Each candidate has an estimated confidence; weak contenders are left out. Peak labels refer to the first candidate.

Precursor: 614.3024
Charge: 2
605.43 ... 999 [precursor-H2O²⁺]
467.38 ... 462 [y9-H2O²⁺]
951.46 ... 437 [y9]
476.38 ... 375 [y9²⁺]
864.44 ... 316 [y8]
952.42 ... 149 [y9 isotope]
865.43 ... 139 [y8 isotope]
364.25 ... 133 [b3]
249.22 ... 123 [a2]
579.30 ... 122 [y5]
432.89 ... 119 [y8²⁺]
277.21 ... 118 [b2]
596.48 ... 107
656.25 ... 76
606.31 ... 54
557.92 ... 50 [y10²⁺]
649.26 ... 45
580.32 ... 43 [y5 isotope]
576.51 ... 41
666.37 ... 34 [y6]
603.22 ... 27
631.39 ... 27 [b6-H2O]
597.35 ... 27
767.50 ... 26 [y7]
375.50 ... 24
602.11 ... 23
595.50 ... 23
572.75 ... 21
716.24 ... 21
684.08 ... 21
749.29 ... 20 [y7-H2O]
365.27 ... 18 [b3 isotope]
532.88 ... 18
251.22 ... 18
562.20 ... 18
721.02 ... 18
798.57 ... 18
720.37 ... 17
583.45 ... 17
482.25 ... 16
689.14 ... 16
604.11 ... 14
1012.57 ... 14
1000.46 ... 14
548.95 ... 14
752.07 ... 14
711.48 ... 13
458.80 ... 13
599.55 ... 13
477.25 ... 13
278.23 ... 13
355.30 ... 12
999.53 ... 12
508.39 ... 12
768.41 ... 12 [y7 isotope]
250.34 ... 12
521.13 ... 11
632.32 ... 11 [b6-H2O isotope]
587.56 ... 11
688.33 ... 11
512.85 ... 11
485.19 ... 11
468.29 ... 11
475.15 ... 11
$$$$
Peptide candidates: {"IYSPTSPGSYR": 0.99}
Mods: none
Share of listed intensity explained: 80%
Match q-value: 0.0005
Measured neutral mass: 1226.590 Da
Residues the ladder does not order: P7-R11

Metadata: The biological material was derived from Magallana gigas. Sample details: material: gill mitochondria; extract: phosphoprotein-enriched mitochondrial proteins. Peptides were produced with trypsin as the protease. Fragments were measured at unit resolution, so match them within 0.5 m/z.